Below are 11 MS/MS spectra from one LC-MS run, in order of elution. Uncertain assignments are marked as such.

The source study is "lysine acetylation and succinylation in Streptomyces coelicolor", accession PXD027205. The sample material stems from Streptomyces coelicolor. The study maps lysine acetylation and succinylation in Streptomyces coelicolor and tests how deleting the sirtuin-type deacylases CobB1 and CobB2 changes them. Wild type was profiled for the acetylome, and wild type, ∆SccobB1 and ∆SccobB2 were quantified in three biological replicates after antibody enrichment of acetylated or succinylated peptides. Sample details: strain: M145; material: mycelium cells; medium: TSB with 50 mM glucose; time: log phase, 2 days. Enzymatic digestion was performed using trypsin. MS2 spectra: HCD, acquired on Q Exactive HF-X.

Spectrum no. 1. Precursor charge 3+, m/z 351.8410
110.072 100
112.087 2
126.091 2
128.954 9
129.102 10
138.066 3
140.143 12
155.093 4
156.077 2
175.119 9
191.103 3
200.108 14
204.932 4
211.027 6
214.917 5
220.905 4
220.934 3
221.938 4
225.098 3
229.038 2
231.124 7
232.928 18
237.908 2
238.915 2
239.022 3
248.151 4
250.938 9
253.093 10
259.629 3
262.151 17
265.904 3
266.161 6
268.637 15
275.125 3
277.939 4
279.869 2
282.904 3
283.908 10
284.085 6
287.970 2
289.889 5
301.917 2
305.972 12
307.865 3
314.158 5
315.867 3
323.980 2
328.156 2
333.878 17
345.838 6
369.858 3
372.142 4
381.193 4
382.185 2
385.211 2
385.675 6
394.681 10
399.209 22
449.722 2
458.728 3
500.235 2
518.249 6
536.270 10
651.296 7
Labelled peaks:
175.119 → y1 +R
262.151 → y2 +S
399.209 → y3 +H
200.108 → y3++
536.270 → y4 +H
268.637 → y4++
651.296 → y5 +D
394.681 → y6++ +H
458.728 → y7++ +K
266.161 → b2 +HK
518.249 → b4 +HD
259.629 → b4++
328.156 → b5++ +H
382.185 → y3-NH3
191.103 → y3-H2O++
385.675 → y6-H2O++
449.722 → y7-H2O++
248.151 → b2-H2O
385.211 → b3-H2O
500.235 → b4-H2O
345.838 → precursor-H2O+++
225.098 → int(HS)
253.093 → int(HD)
275.125 → int(HH)
110.072 → imm. H
112.087 → imm. R-NH3
Best hit: HKHDHHSR
Confidence: firm
Not ruled out: none found

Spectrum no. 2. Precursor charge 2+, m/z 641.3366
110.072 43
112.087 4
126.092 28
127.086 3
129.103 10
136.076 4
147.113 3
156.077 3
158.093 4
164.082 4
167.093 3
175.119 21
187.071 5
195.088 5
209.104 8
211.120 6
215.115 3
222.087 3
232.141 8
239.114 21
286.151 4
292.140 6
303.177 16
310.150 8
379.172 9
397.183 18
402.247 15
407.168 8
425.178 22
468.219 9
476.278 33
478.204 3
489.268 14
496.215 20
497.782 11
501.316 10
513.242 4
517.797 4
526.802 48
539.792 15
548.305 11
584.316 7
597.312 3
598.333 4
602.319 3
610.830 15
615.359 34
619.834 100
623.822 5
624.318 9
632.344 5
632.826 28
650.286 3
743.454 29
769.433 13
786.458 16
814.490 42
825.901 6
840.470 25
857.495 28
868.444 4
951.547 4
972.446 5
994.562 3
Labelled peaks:
175.119 → y1 +R
232.141 → y2 +G
303.177 → y3 +A
402.247 → y4 +V
501.316 → y5 +V
615.359 → y6 +N
786.458 → y7 +K[Carbamyl]
857.495 → y8 +A
994.562 → y9 +H
497.782 → y9++
548.305 → y10++ +T
187.071 → b2 +AD
425.178 → b4 +TH
496.215 → b5 +A
158.093 → y1-NH3
215.115 → y2-NH3
286.151 → y3-NH3
598.333 → y6-NH3
769.433 → y7-NH3
840.470 → y8-NH3
489.268 → y9-NH3++
539.792 → y10-NH3++
407.168 → b4-H2O
478.204 → b5-H2O
650.286 → b6-NH3
397.183 → a4
468.219 → a5
632.826 → precursor-NH3++
209.104 → int(HA)
211.120 → int(TH-CO)
239.114 → int(TH)
292.140 → int(THA-H2O)
310.150 → int(THA)
110.072 → imm. H
112.087 → imm. R-NH3
Best hit: ADTHAK[Carbamyl]NVVAGR
Confidence: good
Not ruled out: none found

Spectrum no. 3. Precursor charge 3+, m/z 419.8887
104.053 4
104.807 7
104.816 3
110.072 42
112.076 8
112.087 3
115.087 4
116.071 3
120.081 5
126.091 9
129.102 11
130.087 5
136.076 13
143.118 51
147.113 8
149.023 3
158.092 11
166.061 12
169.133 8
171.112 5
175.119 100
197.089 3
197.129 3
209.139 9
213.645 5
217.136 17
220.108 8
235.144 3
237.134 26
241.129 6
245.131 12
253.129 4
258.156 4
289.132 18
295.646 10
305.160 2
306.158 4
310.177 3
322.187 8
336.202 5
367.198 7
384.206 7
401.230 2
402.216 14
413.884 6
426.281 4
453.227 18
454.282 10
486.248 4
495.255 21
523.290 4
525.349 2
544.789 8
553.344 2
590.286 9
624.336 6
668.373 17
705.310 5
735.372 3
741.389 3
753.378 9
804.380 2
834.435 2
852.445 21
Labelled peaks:
175.119 → y1 +R
322.187 → y2 +F
453.227 → y3 +M
590.286 → y4 +H
295.646 → y4++
705.310 → y5 +D
804.380 → y6 +V
258.156 → b2 +TR
454.282 → b4 +PV
553.344 → b5 +V
668.373 → b6 +D
158.092 → y1-NH3
305.160 → y2-NH3
241.129 → b2-NH3
426.281 → a4
525.349 → a5
413.884 → precursor-H2O+++
169.133 → int(PV-CO)
197.129 → int(PV)
104.053 → imm. M
110.072 → imm. H
112.087 → imm. R-NH3
120.081 → imm. F
Best hit: TRPVVDHMFR
Confidence: firm
Not ruled out: none found

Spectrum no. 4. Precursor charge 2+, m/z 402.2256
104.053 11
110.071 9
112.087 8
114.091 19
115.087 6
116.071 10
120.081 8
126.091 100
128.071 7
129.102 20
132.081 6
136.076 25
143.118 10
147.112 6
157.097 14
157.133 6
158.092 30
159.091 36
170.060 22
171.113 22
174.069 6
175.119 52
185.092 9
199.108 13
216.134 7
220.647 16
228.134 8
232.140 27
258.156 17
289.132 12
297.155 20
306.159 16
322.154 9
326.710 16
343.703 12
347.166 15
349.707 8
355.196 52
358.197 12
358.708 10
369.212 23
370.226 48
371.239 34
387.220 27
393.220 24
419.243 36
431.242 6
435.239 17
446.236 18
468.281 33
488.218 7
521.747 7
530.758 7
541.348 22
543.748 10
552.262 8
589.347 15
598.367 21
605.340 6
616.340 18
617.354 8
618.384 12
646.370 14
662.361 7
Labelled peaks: no ion series assigned
Best hit: unknown

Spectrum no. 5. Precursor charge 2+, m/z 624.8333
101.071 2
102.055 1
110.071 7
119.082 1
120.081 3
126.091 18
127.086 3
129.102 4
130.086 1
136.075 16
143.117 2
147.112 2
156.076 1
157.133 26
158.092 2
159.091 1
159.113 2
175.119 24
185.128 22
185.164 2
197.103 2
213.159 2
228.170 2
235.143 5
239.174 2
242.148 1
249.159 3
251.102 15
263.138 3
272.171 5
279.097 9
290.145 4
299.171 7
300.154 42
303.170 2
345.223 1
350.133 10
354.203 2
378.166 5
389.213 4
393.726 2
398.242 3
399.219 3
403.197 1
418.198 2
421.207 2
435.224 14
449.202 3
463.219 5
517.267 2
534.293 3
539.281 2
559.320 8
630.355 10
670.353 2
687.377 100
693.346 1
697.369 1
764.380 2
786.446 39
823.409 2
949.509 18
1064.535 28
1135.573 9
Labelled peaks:
175.119 → y1 +R
290.145 → y2 +D
389.213 → y3 +V
559.320 → y4 +K[Acetyl]
630.355 → y5 +A
687.377 → y6 +G
786.446 → y7 +V
393.726 → y7++
949.509 → y8 +Y
1064.535 → y9 +D
1135.573 → y10 +A
185.128 → b2 +LA
300.154 → b3 +D
463.219 → b4 +Y
158.092 → y1-NH3
670.353 → y6-NH3
157.133 → a2
435.224 → a4
235.143 → int(YV-CO)
242.148 → int(AK[Acetyl])
251.102 → int(DY-CO)
263.138 → int(YV)
279.097 → int(DY)
299.171 → int(GAK[Acetyl])
350.133 → int(ADY)
378.166 → int(DYV)
398.242 → int(VGAK[Acetyl])
449.202 → int(ADYV)
126.091 → imm. K(ac)-NH3
136.075 → imm. Y
143.117 → imm. K(ac)
Best hit: LADYVGAK[Acetyl]VDR
Confidence: firm
Not ruled out: none found

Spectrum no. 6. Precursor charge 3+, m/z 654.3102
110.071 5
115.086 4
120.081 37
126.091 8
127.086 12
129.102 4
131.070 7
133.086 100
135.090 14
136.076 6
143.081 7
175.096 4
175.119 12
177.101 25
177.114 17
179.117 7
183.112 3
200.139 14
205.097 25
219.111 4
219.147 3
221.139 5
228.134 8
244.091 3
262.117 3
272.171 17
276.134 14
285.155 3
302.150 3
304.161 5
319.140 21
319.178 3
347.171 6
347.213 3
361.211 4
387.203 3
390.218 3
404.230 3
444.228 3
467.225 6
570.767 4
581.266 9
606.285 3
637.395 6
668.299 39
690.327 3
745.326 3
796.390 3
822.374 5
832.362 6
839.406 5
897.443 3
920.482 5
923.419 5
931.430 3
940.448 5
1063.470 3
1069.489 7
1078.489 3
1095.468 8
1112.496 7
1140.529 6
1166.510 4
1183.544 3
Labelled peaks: no ion series assigned
Best hit: unassigned

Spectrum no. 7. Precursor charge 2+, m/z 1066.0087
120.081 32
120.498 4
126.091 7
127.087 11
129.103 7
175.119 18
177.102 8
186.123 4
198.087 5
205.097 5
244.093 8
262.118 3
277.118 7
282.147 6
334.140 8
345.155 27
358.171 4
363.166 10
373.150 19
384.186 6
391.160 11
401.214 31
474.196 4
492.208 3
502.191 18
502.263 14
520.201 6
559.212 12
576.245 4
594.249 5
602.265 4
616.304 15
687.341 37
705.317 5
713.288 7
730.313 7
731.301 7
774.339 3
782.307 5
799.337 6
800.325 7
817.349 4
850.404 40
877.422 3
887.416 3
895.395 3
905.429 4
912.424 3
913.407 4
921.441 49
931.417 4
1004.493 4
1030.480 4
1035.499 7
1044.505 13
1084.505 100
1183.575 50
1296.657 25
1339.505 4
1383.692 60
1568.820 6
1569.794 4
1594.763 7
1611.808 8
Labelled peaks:
175.119 → y1 +R
401.214 → y3 +PE
502.263 → y4 +T
616.304 → y5 +N
687.341 → y6 +A
850.404 → y7 +Y
921.441 → y8 +A
1084.505 → y9 +Y
1183.575 → y10 +V
1296.657 → y11 +L
1383.692 → y12 +S
1611.808 → y14 +GK[Carbamyl]
244.093 → b3 +EGG
391.160 → b4 +F
520.201 → b5 +E
384.186 → y3-NH3
373.150 → b4-H2O
502.191 → b5-H2O
559.212 → b6-H2O
730.313 → b7-H2O
731.301 → b7-NH3
817.349 → b8-H2O
931.417 → b9-NH3
1030.480 → b10-NH3
905.429 → b17-H2O++
363.166 → a4
492.208 → a5
177.102 → int(GF-CO)
205.097 → int(GF)
262.118 → int(GGF)
277.118 → int(FE)
334.140 → int(GFE)
358.171 → int(EGK[Carbamyl])
120.081 → imm. F
Best hit: EGGFEGK[Carbamyl]SLVYAYANTPER
Confidence: good
Not ruled out: none found

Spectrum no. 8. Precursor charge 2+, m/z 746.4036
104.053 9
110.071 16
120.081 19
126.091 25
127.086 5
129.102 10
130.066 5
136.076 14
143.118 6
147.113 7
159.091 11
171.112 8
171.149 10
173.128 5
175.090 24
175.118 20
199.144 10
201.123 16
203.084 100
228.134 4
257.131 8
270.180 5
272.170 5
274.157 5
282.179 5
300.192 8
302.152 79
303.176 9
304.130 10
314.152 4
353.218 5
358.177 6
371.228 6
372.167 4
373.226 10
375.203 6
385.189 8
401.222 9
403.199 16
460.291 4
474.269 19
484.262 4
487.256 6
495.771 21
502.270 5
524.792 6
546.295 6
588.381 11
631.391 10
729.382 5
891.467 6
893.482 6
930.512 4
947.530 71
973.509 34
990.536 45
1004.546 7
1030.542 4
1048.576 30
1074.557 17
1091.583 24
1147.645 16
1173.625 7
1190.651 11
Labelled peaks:
175.118 → y1 +R
460.291 → y4 +TAL
631.391 → y5 +K[Carbamyl]
893.482 → y7 +FD
990.536 → y8 +P
495.771 → y8++
1091.583 → y9 +T
546.295 → y9++
1190.651 → y10 +V
203.084 → b2 +MA
302.152 → b3 +V
401.222 → b4 +V
502.270 → b5 +T
729.382 → y6-NH3
973.509 → y8-NH3
487.256 → y8-NH3++
1074.557 → y9-NH3
1173.625 → y10-NH3
484.262 → b5-H2O
175.090 → a2
274.157 → a3
373.226 → a4
143.118 → int(AV-CO)
171.112 → int(AV)
171.149 → int(VV-CO)
173.128 → int(VT-CO)
199.144 → int(VV)
201.123 → int(VT)
270.180 → int(AVV)
282.179 → int(VVT-H2O)
300.192 → int(VVT)
371.228 → int(AVVT)
104.053 → imm. M
120.081 → imm. F
Best hit: MAVVTPFDK[Carbamyl]TALR
Confidence: good
Not ruled out: none found

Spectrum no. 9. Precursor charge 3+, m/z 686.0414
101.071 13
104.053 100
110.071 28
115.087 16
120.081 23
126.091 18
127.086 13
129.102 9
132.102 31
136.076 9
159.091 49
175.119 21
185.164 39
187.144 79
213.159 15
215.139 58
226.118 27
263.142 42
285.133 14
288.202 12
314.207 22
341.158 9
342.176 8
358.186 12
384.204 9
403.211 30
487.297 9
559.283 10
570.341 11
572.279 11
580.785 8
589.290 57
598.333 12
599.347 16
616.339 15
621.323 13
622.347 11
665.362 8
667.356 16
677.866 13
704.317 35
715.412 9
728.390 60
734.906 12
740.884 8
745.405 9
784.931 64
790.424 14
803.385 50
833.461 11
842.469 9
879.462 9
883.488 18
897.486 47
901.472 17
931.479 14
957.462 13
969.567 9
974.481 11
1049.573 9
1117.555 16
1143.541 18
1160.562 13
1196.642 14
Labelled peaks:
132.102 → y1 +L
263.142 → y2 +M
215.139 → b2 +TI
314.207 → b3 +V
598.333 → b5 +FH
745.405 → b6 +F
622.347 → b10++
728.390 → b12++ +PD
784.931 → b13++ +L
833.461 → b14++ +P
897.486 → b15++ +Q
187.144 → a2
570.341 → a5
185.164 → int(IV-CO)
213.159 → int(IV)
226.118 → int(PQ)
285.133 → int(FH)
384.204 → int(VFH)
101.071 → imm. Q
104.053 → imm. M
110.071 → imm. H
120.081 → imm. F
126.091 → imm. K(ac)-NH3
Best hit: TIVFHFK[Acetyl]TARPDLPQML
Confidence: firm
Not ruled out: none found

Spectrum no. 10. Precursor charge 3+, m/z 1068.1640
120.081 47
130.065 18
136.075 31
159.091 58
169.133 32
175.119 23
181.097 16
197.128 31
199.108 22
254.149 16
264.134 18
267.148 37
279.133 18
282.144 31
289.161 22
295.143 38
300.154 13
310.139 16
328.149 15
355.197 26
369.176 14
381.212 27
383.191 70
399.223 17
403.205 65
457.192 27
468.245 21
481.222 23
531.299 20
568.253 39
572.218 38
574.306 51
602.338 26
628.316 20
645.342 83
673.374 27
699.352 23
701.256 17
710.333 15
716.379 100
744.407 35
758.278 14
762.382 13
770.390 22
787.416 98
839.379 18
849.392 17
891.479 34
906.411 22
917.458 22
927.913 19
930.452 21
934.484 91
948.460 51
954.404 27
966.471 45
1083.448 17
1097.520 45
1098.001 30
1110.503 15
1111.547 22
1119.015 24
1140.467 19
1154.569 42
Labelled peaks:
175.119 → y1 +R
289.161 → y2 +N
403.205 → y3 +N
574.306 → y4 +K[Carbamyl]
645.342 → y5 +A
716.379 → y6 +A
787.416 → y7 +A
934.484 → y8 +F
1154.569 → y10 +GY
927.913 → y16++
1119.015 → y20++
295.143 → b2 +FF
481.222 → b3 +W
568.253 → b4 +S
966.471 → b8
628.316 → y5-NH3
699.352 → y6-NH3
770.390 → y7-NH3
917.458 → y8-NH3
1110.503 → y20-NH3++
849.392 → b7-H2O
948.460 → b8-H2O
267.148 → a2
169.133 → int(VP-CO)
181.097 → int(PT-H2O)
197.128 → int(VP)
199.108 → int(PT)
254.149 → int(PVG)
282.144 → int(PTT-H2O)
300.154 → int(PTT)
310.139 → int(EPT-H2O)
328.149 → int(EPT)
383.191 → int(PVGE)
399.223 → int(PTTV)
457.192 → int(EPTE)
572.218 → int(PTEED)
120.081 → imm. F
136.075 → imm. Y
159.091 → imm. W
Best hit: FFWSPTTVPVGEPTEEDEGYFAAAK[Carbamyl]NNR
Confidence: good
Not ruled out: none found

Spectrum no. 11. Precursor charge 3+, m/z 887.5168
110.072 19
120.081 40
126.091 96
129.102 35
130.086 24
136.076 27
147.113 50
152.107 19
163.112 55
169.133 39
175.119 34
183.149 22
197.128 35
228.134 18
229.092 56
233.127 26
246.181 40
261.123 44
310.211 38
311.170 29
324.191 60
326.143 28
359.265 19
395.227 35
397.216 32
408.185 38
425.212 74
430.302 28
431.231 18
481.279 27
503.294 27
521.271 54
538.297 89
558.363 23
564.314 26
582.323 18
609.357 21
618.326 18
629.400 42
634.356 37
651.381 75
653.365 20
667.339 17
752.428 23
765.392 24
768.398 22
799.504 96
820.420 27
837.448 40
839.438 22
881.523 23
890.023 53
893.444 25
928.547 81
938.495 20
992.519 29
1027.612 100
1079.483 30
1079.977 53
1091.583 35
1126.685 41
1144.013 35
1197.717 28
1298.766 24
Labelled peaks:
147.113 → y1 +K
246.181 → y2 +V
359.265 → y3 +I
229.092 → b2 +NN
326.143 → b3 +P
425.212 → b4 +V
538.297 → b5 +L
651.381 → b6 +I
837.448 → b8 +GE
129.102 → y1-H2O
130.086 → y1-NH3
408.185 → b4-NH3
521.271 → b5-NH3
634.356 → b6-NH3
820.420 → b8-NH3
397.216 → a4
310.211 → int(PVL)
311.170 → int(NPV)
609.357 → int(PVLIGE)
Best hit: NNPVLIGEPGVGKTAVVEGLAQRIVK picked at isotope +2
Confidence: good
Not ruled out: none found